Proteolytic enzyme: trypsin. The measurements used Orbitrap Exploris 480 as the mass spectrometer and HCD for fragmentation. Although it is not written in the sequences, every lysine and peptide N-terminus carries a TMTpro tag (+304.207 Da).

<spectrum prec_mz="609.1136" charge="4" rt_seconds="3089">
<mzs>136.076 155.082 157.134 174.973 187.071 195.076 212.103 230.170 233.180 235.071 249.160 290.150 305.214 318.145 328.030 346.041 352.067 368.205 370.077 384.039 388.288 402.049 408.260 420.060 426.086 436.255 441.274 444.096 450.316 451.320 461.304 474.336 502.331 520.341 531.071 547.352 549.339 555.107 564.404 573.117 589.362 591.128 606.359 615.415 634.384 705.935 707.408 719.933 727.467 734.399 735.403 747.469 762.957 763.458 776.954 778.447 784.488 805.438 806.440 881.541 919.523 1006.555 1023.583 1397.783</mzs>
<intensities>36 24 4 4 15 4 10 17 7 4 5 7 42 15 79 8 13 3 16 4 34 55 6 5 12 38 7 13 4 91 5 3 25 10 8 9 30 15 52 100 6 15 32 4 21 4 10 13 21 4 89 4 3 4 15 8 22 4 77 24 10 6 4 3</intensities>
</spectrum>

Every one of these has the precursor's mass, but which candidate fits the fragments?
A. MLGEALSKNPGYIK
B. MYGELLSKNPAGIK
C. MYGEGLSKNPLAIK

Which one? A, MLGEALSKNPGYIK. In terms of matched b and y ions, the counts are 15 for A, 3 for B and 3 for C.

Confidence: 0.99
Peaks accounted for: immonium Y = 136.076 | internal-PG = 155.082 | internal-GE = 187.071 | internal-NP = 212.103 | cleaved tag = 305.214 | internal-PGY = 318.145 | a1 = 408.260 | b1 = 436.255 | y5++ = 441.274 | y1 = 451.320 | internal-SK-H2O = 502.331 | internal-SK = 520.341 | internal-KN = 547.352 | b2 = 549.339 | y2 = 564.404 | b3 = 606.359 | internal-SKN = 634.384 | y7-NH3++ = 705.935 | a4 = 707.408 | b8++ = 719.933 | y3 = 727.467 | b4 = 735.403 | internal-LSKN = 747.469 | b9++ = 776.954 | a5 = 778.447 | y4 = 784.488 | b5 = 806.440 | y5 = 881.541 | b6 = 919.523 | b7 = 1006.555